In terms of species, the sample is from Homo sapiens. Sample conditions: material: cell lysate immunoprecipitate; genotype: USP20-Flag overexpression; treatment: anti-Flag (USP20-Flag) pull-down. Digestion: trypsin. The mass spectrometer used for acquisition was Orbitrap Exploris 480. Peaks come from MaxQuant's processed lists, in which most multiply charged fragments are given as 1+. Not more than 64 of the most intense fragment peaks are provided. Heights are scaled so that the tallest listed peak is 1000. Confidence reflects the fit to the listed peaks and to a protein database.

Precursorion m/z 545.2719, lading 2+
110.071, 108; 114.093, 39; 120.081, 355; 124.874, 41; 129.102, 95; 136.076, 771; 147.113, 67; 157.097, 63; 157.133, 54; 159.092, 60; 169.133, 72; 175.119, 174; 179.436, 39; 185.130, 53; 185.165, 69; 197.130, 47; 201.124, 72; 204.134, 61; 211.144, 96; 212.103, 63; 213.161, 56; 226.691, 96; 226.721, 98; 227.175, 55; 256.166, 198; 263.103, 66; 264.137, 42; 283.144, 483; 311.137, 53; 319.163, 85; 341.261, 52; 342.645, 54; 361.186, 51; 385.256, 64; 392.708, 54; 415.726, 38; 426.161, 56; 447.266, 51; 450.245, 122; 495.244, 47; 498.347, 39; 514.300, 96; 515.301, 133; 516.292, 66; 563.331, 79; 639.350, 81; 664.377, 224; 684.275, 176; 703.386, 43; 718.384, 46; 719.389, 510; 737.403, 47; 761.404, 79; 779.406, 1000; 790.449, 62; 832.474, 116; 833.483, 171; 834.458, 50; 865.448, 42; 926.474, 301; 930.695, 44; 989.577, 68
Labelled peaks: 175.12 is y1 +R, 450.25 is y3 +FQ, 563.33 is y4 +L, 664.38 is y5 +T, 779.41 is y6 +D, 926.47 is y7 +F, 311.14 is b2 +YF, 426.16 is b3 +D, 283.14 is a2, 263.10 is internal FD, 120.08 is immonium F, 136.08 is immonium Y
Sequence: YFDTLFQR
Confidence: 0.99
Other candidates: -
PTMs: none; Elemental formula: C52H72N12O14; Calculated mass: 1088.5291 Da; Share of listed intensity explained: 48%; Bonds covered: 6 of 7; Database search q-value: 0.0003; Protein's organism: Homo sapiens; Precursor neutral mass: 1088.529 Da; Cleavage: one end was not made by the enzyme; Stretches of unproven order: F6-Q7